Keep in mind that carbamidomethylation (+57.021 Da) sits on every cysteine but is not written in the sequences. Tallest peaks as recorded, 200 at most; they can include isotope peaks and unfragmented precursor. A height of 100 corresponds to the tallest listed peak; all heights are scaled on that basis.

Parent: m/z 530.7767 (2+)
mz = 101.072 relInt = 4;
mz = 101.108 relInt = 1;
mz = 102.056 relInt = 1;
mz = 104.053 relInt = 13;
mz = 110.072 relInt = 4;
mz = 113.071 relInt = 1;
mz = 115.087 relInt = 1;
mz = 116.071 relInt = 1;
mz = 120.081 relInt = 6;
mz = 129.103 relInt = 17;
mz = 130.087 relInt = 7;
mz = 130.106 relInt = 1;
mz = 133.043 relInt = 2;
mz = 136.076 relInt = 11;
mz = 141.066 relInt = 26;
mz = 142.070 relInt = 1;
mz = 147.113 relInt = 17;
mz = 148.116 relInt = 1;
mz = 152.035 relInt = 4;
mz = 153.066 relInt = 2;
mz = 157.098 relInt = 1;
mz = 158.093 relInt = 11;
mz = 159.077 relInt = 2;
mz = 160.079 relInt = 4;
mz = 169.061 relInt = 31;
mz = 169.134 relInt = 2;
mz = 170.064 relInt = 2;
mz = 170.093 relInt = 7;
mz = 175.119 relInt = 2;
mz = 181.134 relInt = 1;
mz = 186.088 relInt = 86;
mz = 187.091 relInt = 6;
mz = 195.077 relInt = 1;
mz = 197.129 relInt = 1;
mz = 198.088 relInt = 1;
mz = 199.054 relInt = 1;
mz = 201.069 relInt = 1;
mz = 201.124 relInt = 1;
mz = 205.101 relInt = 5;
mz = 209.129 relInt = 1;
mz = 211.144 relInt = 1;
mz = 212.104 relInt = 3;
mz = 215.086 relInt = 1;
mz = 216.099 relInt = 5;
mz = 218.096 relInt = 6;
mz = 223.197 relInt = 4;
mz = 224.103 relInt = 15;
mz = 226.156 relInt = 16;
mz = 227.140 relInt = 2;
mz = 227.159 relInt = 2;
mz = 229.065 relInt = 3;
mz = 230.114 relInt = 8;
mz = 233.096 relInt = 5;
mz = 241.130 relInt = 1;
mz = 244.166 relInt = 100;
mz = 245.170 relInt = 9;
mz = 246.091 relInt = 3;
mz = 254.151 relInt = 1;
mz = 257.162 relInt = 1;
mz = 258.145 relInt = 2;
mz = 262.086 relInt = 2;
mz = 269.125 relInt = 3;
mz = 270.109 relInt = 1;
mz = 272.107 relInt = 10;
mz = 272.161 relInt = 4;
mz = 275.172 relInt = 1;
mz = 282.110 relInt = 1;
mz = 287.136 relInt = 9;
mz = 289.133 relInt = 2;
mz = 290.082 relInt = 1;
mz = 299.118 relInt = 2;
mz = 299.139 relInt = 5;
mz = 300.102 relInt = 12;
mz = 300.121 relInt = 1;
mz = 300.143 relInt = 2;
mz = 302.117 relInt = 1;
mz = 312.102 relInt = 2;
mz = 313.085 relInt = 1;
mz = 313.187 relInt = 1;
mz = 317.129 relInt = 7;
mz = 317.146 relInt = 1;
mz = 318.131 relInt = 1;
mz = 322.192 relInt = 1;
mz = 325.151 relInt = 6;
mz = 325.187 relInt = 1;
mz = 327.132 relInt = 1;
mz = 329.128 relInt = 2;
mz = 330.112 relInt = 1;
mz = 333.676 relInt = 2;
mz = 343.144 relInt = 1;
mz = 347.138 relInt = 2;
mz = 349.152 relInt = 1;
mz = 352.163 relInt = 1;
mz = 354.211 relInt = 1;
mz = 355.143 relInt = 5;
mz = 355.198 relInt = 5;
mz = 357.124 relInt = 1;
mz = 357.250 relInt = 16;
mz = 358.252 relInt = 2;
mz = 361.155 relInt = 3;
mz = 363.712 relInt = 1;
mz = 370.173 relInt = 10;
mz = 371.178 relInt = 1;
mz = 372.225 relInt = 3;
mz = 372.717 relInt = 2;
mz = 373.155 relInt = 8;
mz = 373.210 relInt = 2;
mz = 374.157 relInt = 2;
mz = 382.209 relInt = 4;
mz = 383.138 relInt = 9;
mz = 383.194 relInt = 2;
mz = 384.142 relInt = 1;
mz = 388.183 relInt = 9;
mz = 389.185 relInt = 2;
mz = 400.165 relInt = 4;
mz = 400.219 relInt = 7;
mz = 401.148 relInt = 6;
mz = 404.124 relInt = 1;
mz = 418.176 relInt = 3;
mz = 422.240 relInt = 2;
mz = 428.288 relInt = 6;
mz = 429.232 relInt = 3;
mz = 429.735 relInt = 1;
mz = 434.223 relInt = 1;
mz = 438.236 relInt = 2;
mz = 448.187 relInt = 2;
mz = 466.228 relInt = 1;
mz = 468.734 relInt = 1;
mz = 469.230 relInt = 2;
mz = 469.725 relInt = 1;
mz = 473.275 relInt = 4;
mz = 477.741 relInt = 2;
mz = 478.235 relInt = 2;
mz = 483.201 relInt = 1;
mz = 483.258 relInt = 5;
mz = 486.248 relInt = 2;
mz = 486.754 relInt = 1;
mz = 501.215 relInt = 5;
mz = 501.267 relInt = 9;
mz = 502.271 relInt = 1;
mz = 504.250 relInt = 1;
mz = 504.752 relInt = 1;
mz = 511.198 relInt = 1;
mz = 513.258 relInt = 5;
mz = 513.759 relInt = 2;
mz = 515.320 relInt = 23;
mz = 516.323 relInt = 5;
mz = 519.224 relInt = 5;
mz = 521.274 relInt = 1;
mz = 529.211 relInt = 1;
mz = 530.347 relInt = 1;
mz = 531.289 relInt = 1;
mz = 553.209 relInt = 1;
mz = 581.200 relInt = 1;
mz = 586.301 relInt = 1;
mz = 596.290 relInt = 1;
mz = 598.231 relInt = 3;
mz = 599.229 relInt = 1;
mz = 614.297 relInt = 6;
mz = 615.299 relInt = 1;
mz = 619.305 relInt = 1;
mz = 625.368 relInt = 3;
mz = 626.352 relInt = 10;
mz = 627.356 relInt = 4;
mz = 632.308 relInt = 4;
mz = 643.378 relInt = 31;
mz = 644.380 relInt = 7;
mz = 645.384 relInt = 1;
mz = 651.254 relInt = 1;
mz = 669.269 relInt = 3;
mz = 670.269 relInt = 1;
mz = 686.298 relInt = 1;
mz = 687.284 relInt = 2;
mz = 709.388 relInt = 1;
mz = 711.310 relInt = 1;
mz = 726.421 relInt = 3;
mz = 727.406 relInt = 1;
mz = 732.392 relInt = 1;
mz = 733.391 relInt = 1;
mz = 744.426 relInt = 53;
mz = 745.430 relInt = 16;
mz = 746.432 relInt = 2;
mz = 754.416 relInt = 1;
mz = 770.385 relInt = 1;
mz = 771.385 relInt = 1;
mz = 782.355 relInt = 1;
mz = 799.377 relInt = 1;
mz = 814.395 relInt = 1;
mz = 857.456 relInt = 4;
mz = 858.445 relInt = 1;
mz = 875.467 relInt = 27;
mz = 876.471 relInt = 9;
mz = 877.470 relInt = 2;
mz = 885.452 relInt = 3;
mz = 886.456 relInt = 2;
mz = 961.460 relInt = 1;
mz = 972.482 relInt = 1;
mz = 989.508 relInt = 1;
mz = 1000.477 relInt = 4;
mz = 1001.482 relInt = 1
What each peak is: 101.072 = immonium Q; 101.108 = immonium K; 104.053 = immonium M; 129.103 = y1-18; 130.087 = y1-17; 130.106 = y1-18 M+1; 141.066 = int. SA-18; 142.070 = int. SA-18 M+1; 147.113 = y1; 148.116 = y1 M+1; 158.093 = a2; 159.077 = int. SA; 169.061 = b2-17; 170.064 = b2-17 M+1; 186.088 = b2; 187.091 = b2 M+1; 198.088 = int. QS-18; 205.101 = int. MT-28; 211.144 = int. LP; 212.104 = int. TQ-18; 215.086 = int. MT-18; 216.099 = int. QS; 218.096 = int. NM-28; 226.156 = y2-18; 227.140 = y2-17; 227.159 = y2-18 M+1; 230.114 = int. TQ; 233.096 = int. MT; 244.166 = y2; 245.170 = y2 M+1; 246.091 = int. NM; 254.151 = int. SAL-18; 269.125 = int. QSA-18; 272.161 = int. SAL; 287.136 = int. QSA; 289.133 = a3; 299.118 = b3-18; 300.102 = b3-17; 300.121 = b3-18 M+1; 313.187 = y6-18(2+); 317.129 = b3; 317.146 = int. TQS; 318.131 = b3 M+1; 322.192 = y6(2+); 329.128 = int. NMT-18; 343.144 = int. MTQ-18; 347.138 = int. NMT; 357.250 = y3; 358.252 = y3 M+1; 361.155 = int. MTQ; 363.712 = y7-18(2+); 372.717 = y7(2+); 388.183 = int. TQSA; 389.185 = int. TQSA M+1; 400.165 = b4-18; 400.219 = int. QSAL; 401.148 = b4-17; 418.176 = b4; 428.288 = y4; 429.232 = y8-18(2+); 429.735 = y8-18(2+) M+1; 438.236 = y8(2+); 448.187 = int. MTQS; 515.320 = y5; 516.323 = y5 M+1; 625.368 = y6-18; 626.352 = y6-17; 627.356 = y6-17 M+1; 643.378 = y6; 644.380 = y6 M+1; 645.384 = y6 M+2; 686.298 = b7-18; 687.284 = b7-17; 726.421 = y7-18; 727.406 = y7-17; 744.426 = y7; 745.430 = y7 M+1; 746.432 = y7 M+2; 799.377 = b8-18; 857.456 = y8-18; 858.445 = y8-17; 875.467 = y8; 876.471 = y8 M+1; 877.470 = y8 M+2; 972.482 = y9-17; 989.508 = y9
Peptide call: ANMTQSALPK
P(correct): 0.99
Competing matches: none
Theoretical neutral mass: 1059.5383 Da
Intensity explained: 73%
Bond coverage: 9 of 9
Protein: Obg-like ATPase 1 (OLA1, Q9NTK5)
Precursor neutral mass: 1059.539 Da

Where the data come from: The sample was sourced from Homo sapiens. Sample conditions: material: bladder tissue; method: LC-MS/MS, Q Exactive HF. Which fragmentation method? HCD.